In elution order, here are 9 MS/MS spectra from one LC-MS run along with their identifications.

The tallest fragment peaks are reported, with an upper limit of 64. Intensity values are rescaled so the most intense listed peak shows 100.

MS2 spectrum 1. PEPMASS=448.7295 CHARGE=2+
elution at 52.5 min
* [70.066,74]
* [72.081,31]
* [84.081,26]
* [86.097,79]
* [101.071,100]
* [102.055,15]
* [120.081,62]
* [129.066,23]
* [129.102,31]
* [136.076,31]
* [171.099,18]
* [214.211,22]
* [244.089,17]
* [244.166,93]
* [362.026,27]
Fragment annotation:
244.166	y2 +PK
129.066	b2 +GA
244.089	b3 +D
129.102	y1-H2O
101.071	a2
70.066	immonium P
72.081	immonium V
84.081	immonium K-NH3
120.081	immonium F
136.076	immonium Y
Putative IDs:
1. GADFYVPK: strong
Calculated monoisotopic mass: 895.4440 Da | Precursor mass error: +0.5 ppm | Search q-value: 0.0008 | Measured neutral mass: 895.444 Da | Order taken from the database: G1-A2, F4-V6, P7-K8

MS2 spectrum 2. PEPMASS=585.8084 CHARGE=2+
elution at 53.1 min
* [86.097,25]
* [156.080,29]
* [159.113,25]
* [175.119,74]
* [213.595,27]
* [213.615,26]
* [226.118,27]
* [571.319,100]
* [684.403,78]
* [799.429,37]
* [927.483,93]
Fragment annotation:
175.119	y1 +R
571.319	y5
684.403	y6 +L
799.429	y7 +D
927.483	y9 +GA
226.118	b3-H2O
86.097	immonium L/I
Putative IDs:
1. GSVGADLPAVER: strong
Calculated monoisotopic mass: 1169.6041 Da | Precursor mass error: -1.5 ppm | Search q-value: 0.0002 | Measured neutral mass: 1169.602 Da | Order taken from the database: G1-V3, G4-A5, P8-E11

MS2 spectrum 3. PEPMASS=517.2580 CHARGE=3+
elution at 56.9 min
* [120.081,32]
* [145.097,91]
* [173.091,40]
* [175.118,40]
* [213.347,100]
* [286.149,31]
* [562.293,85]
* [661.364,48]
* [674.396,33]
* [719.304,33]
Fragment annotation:
175.118	y1 +R
562.293	y5
661.364	y6 +V
719.304	b8
286.149	y2-NH3
120.081	immonium F
Putative IDs:
1. SPGSFGADVAVGTTQR: strong
Calculated monoisotopic mass: 1548.7532 Da | Precursor mass error: -0.7 ppm | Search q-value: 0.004 | Measured neutral mass: 1548.752 Da | Order taken from the database: S1-D8, V9-A10, G12-Q15

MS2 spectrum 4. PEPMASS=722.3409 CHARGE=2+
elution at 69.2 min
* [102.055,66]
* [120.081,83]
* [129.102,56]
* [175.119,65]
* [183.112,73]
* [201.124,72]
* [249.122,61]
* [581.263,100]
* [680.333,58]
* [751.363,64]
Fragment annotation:
175.119	y1 +R
581.263	y5
680.333	y6 +V
751.363	y7 +A
201.124	b2 +IS
183.112	b2-H2O
249.122	internal FT
102.055	immonium E
120.081	immonium F
Putative IDs:
1. ISEFTDAVGDAYR: strong
Calculated monoisotopic mass: 1442.6678 Da | Precursor mass error: -0.4 ppm | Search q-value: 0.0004 | Measured neutral mass: 1442.667 Da | Order taken from the database: I1-S2, E3-D6, G9-Y12

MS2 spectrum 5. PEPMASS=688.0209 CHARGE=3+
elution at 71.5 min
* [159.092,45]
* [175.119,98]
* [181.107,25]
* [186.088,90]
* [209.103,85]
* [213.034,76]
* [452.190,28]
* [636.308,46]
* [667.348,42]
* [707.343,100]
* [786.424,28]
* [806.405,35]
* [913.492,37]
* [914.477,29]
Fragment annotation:
175.119	y1 +R
667.348	y5
913.492	y7 +FV
209.103	b2 +HA
452.190	b4 +NE
636.308	b6 +IA
707.343	b7 +A
806.405	b8 +V
181.107	a2
186.088	internal AN
Putative IDs:
1. HANEIAAVTNQFVNSYKR: strong
Calculated monoisotopic mass: 2061.0392 Da | Precursor mass error: +0.8 ppm | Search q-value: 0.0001 | Measured neutral mass: 2061.041 Da | Order taken from the database: H1-A2, N3-E4, I5-A6, T9-Q11, F12-V13, N14-K17

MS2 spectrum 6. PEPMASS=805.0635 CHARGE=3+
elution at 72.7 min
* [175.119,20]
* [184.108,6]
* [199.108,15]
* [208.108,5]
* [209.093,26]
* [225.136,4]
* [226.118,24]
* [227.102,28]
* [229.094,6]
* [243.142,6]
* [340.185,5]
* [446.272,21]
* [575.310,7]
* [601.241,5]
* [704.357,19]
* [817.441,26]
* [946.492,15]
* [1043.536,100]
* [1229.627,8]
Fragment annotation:
175.119	y1 +R
446.272	y4 +SLA
575.310	y5 +E
704.357	y6 +E
817.441	y7 +L
946.492	y8 +E
1043.536	y9 +P
1229.627	y11 +SV
243.142	b2 +NK
225.136	b2-H2O
226.118	b2-NH3
199.108	internal PE-CO
209.093	internal PE-H2O
227.102	internal PE
229.094	internal NN
340.185	internal PEL
Putative IDs:
1. NKNNLSNHFDSVPELEESLAR: strong
Calculated monoisotopic mass: 2412.1670 Da | Precursor mass error: +0.7 ppm | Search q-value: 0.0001 | Measured neutral mass: 2412.169 Da | Order taken from the database: N1-K2, N3-D10, S11-V12, S18-A20

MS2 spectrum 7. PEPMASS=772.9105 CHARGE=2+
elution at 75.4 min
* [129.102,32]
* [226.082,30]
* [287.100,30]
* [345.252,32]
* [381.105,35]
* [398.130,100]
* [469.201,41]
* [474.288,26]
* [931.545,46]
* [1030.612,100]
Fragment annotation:
345.252	y3 +VVK
474.288	y4 +E
931.545	y9
1030.612	y10 +V
129.102	y1-H2O
226.082	b2-H2O
398.130	b4-H2O
287.100	internal NDG
Putative IDs:
1. ENDGVVTGSVIEVVK: strong
Calculated monoisotopic mass: 1543.8094 Da | Precursor mass error: -1.9 ppm | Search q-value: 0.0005 | Measured neutral mass: 1543.806 Da | Order taken from the database: E1-V5, T7-I11, V13-K15

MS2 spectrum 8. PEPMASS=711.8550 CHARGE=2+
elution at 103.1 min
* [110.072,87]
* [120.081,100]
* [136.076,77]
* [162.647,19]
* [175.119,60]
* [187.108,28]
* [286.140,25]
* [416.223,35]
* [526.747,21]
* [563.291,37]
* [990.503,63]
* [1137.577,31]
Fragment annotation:
175.119	y1 +R
416.223	y4 +GPS
563.291	y5 +F
990.503	y9
1137.577	y10 +F
286.140	b3 +DGL
120.081	immonium F
Putative IDs:
1. DGLFGEQIFGPSR: strong
Calculated monoisotopic mass: 1421.6939 Da | Precursor mass error: +1.1 ppm | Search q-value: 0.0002 | Measured neutral mass: 1421.695 Da | Order taken from the database: D1-L3, G5-I8, G10-S12

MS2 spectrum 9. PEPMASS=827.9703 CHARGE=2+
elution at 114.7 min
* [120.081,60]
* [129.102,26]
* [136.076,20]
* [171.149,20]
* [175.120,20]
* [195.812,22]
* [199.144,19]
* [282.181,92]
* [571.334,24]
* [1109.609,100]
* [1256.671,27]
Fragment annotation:
175.120	y1 +R
571.334	y4 +PWI
1109.609	y9
1256.671	y10 +F
199.144	b2 +VV
282.181	b3-H2O
171.149	a2
120.081	immonium F
Putative IDs:
1. VVTVFPAQLEPWIR: strong
Calculated monoisotopic mass: 1653.9243 Da | Precursor mass error: +1.1 ppm | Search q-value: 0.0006 | Measured neutral mass: 1653.926 Da | Order taken from the database: T3-V4, P6-E10, P11-I13

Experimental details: The sample under study is from Microbacterium sp. LEw-1055. Sample conditions: strain: Viu22. The protein sample was treated with trypsin for digestion. For these measurements the instrument was Q Exactive HF.